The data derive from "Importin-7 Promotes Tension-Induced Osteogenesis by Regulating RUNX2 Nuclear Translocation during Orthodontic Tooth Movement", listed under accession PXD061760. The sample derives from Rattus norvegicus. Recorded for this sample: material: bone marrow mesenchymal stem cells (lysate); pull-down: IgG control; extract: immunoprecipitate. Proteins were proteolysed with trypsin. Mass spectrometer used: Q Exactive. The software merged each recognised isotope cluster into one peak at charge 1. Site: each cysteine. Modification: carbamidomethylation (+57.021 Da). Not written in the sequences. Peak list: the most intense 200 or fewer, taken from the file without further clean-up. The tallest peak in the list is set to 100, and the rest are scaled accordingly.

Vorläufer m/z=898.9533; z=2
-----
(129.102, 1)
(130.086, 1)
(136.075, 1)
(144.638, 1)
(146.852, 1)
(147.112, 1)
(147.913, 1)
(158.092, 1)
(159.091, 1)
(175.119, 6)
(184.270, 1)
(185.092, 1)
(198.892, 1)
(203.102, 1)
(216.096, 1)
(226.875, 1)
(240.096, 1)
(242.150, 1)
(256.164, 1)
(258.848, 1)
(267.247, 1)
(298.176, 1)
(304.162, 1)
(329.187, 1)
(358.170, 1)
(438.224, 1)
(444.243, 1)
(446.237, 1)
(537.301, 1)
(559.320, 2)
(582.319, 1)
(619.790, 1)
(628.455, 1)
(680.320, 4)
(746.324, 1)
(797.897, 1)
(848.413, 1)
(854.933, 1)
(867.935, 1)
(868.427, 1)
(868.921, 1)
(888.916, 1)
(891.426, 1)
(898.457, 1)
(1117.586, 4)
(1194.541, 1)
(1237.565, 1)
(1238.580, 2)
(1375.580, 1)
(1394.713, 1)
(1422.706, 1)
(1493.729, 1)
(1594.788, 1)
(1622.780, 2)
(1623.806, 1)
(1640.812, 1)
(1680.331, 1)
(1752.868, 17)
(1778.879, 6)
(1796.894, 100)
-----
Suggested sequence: TTLQVDTLNTELAAER with a sodium ion in place of a proton (+21.982 Da); the site is not settled (40%)
Observed mass: 1795.892 Da
Annotation: y1+ at 175.119, y2+ at 304.162, y4+ at 446.237, y5+ at 559.320, y10+ at 1117.586, y14+ at 1594.788, y14++ at 797.897, y15++ at 848.413, b2+ at 203.102, b4+ at 444.243, b6+ at 680.320, b11+ at 1238.580, b13+ at 1422.706, b14+ at 1493.729, b15+ at 1622.780, y1-NH3+ at 158.092, y3-NH3+ at 358.170, y11-NH3+ at 1237.565, b2-H2O+ at 185.092, b3-H2O+ at 298.176, a13+ at 1394.713, p+ at 1796.894